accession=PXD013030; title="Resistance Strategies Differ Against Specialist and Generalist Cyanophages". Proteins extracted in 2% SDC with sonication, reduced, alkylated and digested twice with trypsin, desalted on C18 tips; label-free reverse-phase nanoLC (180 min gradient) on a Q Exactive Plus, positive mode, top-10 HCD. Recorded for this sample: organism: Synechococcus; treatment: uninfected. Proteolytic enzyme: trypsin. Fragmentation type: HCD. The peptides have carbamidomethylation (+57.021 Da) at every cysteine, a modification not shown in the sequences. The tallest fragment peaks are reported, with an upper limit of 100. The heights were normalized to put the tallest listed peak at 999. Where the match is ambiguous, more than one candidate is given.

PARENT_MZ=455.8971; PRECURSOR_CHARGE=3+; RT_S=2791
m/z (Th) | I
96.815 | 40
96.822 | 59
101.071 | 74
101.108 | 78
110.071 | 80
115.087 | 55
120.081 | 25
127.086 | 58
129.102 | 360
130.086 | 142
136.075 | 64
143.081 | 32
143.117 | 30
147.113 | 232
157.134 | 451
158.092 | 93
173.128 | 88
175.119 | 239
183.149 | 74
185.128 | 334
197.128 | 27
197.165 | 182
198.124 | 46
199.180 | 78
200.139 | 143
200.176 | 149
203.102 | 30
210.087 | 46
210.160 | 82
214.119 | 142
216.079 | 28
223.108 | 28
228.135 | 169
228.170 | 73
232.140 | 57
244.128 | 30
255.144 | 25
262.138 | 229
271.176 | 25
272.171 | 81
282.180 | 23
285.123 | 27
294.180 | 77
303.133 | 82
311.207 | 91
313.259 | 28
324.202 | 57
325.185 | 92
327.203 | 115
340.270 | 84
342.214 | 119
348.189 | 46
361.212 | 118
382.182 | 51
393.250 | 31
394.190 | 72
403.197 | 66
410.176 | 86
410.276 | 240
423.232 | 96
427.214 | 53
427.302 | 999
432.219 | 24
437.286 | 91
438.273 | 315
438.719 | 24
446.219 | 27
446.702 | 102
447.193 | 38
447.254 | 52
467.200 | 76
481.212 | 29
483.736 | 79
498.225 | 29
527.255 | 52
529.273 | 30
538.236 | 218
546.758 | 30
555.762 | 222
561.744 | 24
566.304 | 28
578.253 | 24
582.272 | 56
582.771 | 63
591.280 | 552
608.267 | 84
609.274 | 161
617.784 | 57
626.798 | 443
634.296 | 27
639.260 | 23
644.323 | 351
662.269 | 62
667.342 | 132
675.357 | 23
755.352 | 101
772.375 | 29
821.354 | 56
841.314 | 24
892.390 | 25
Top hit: IAAGSGHQPADVDK, probability 99%
Modified residues: none | Molecular formula: C57H92N18O21 | Intensity explained: 40%
Peak labels: 101.071 immonium Q, 101.108 immonium K, 110.071 immonium H, 129.102 y(1)-H2O, 130.086 y(1)-NH3, 147.113 y(1), 157.134 a(2), 185.128 b(2), 228.170 a(3), 244.128 y(2)-H2O, 262.138 y(2), 361.212 y(3), 410.176 int SGHQ, 446.219 y(8)-H2O²⁺, 483.736 y(9)²⁺, 527.255 y(10)²⁺, 546.758 y(11)-H2O²⁺, 555.762 y(11)²⁺, 582.272 y(12)-H2O²⁺, 582.771 y(12)-NH3²⁺, 591.280 y(12)²⁺, 626.798 y(13)²⁺, 644.323 y(6), 755.352 y(7)-NH3, 772.375 y(7)